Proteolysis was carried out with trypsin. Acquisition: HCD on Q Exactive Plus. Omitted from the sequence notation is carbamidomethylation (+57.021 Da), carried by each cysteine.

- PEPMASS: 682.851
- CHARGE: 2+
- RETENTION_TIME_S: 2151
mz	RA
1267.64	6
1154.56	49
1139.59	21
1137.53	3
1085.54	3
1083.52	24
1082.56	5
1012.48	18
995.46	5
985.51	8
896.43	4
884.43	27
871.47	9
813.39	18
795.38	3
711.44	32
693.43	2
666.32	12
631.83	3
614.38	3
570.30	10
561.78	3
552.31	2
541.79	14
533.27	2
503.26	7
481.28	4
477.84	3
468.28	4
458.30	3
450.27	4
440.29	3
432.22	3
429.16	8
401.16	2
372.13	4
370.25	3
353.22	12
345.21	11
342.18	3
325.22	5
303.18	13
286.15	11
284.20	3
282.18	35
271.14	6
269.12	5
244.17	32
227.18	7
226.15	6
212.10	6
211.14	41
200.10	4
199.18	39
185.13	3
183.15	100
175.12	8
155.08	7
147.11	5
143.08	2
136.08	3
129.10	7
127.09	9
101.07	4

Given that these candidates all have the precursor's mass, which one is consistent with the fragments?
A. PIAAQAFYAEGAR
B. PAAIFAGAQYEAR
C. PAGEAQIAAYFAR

The answer is A. How many b and y ions does each candidate match? 16 for A, 5 for B and 4 for C.

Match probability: 99%
Annotation: immonium Q = 101.07; immonium Y = 136.08; internal AA = 143.08; y1 = 175.12; a2 = 183.15; internal IA = 185.13; internal AQ = 200.10; b2 = 211.14; internal AAQ = 271.14; b3 = 282.18; y3-NH3 = 286.15; y3 = 303.18; a4 = 325.22; internal AAQA = 342.18; b4 = 353.22; y4 = 432.22; b5 = 481.28; y5 = 503.26; b6 = 552.31; y6 = 666.32; y7-H2O = 795.38; y7 = 813.39; y8 = 884.43; y9-NH3 = 995.46; y9 = 1012.48; y10 = 1083.52; y11-NH3 = 1137.53; y11 = 1154.56; y12 = 1267.64